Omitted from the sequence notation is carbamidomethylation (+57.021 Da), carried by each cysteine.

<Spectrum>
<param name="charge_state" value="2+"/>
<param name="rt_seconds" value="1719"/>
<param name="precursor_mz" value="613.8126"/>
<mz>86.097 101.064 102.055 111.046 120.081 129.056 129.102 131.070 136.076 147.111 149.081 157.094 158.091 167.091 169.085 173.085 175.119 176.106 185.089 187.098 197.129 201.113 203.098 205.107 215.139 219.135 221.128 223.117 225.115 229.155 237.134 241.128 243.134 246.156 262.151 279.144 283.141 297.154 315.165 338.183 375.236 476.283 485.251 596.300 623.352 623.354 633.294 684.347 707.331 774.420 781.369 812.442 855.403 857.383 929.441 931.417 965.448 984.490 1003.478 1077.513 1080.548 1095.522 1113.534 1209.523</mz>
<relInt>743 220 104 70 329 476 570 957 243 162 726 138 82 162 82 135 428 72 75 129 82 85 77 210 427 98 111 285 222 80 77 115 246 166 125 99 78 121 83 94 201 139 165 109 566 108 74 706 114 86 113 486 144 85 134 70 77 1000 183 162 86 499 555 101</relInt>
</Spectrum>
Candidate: IEGDKAQFYR - confident
Modifications: none; Monoisotopic mass: 1225.6091 Da; Explained intensity: 43%; Backbone bonds with an ion: 7 of 9
Annotation:
imm(L/I)	86.097
imm(E)	102.055
imm(F)	120.081
imm(Y)	136.076
y1-17	158.091
y1	175.119
a2	215.139
b2	243.134
DKA internal	315.165
y2	338.183
y3	485.251
b6-18	596.300
y5	684.347
y6	812.442
y8	984.490
y9-18	1095.522
y9	1113.534

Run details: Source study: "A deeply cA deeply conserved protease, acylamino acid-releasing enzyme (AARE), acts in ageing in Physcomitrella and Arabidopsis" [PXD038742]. Protonema extracts; anti-GFP (GFP-Trap) immunoprecipitation of Citrine-tagged AARE; SDS-PAGE band excision or on-bead trypsin digestion, C18 StageTips; nanoLC-MS/MS on Orbitrap Q Exactive Plus; Mascot and MaxQuant label-free quantification. The proteins underwent trypsin digestion.